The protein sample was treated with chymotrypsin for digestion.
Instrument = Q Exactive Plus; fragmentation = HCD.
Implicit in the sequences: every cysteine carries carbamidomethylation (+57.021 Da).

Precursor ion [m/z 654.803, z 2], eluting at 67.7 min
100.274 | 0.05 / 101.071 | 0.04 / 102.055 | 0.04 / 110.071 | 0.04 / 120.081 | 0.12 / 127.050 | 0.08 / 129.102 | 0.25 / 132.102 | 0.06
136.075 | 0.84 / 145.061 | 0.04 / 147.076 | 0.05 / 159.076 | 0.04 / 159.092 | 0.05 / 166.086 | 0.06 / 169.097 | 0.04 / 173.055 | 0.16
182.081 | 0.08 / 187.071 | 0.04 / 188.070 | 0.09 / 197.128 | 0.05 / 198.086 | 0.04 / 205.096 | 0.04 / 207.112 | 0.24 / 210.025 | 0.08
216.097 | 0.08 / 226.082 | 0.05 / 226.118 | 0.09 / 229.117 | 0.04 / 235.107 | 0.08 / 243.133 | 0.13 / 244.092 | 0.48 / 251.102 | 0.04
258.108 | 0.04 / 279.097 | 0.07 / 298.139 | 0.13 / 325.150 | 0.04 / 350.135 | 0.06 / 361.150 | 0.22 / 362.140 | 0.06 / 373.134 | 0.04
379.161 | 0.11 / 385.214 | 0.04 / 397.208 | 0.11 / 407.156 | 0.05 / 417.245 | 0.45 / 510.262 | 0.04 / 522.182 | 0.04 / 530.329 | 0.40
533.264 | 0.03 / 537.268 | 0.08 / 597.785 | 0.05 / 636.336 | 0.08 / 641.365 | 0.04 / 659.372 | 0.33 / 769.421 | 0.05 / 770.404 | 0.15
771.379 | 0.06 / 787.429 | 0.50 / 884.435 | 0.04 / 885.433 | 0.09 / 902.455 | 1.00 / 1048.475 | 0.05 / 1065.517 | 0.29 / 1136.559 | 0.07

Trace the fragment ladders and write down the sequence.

In neutral form, the 2+ precursor at m/z 654.803 has a mass of 1307.591 Da.

y ladder as read from the C-terminus, with water plus a proton (19.018) as the base:
y1 132.102: +113.084 = L/I
y3 417.245: +285.143 = possibly E + R, or V + W (order not shown)
y4 530.329: +113.084 = L/I
y5 659.372: +129.043 = E
y6 787.429: +128.057 = Q
y7 902.455: +115.026 = D
y8 1065.517: +163.062 = Y
y9 1136.559: +71.042 = A
MH+ exceeds the last y ion by 172.04, corresponding to possibly D + G (order not shown)

Reading the b ions from the N-terminus, with a proton (1.007) as the start:
b2 173.055: +172.048 = possibly D + G (order not shown)
b3 244.092: +71.037 = A
b4 407.156: +163.064 = Y
b5 522.182: +115.026 = D
b? 1048.475: +526.293 = residues not identified by this step
The whole peptide (MH+ - H2O) lies 242.11 above the last b ion, matching possibly E + L/I, or N + Q (order not shown)

Between the cleavages of b 1048.475 and y 417.245, by the precursor mass: 156.11 = R
Between the cleavages of b 1048.475 and y 132.102, by the precursor mass: 129.03 = E

What the steps support is (172.048 Da)AYDQELREL; they leave the rest open. Leu and Ile weigh the same, so both are written L.

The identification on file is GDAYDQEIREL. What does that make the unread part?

172.048 Da is GD, whose residues add up to 172.048.
Peptide mass: 1307.599 Da (calculated).

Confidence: 99%
Identified fragments: y1+ 132.10 | y3+ 417.25 | y4+ 530.33 | y5+ 659.37 | y6+ 787.43 | y7+ 902.46 | y8+ 1065.52 | y8++ 533.26 | y9+ 1136.56 | b2+ 173.06 | b3+ 244.09 | b4+ 407.16 | b5+ 522.18 | b9+ 1048.48 | y2-H2O+ 243.13 | y5-H2O+ 641.37 | y6-H2O+ 769.42 | y6-NH3+ 770.40 | y6-H2O++ 385.21 | y7-NH3+ 885.43 | b3-H2O+ 226.08 | a2+ 145.06 | a3+ 216.10 | a4+ 379.16 | internal DA-CO 159.08 | internal DA 187.07 | internal AY-CO 207.11 | internal AY 235.11 | internal YD-CO 251.10 | internal QE 258.11 | internal YD 279.10 | internal DAY 350.14 | internal DQE 373.13 | imm. Q 101.07 | imm. E 102.06 | imm. Y 136.08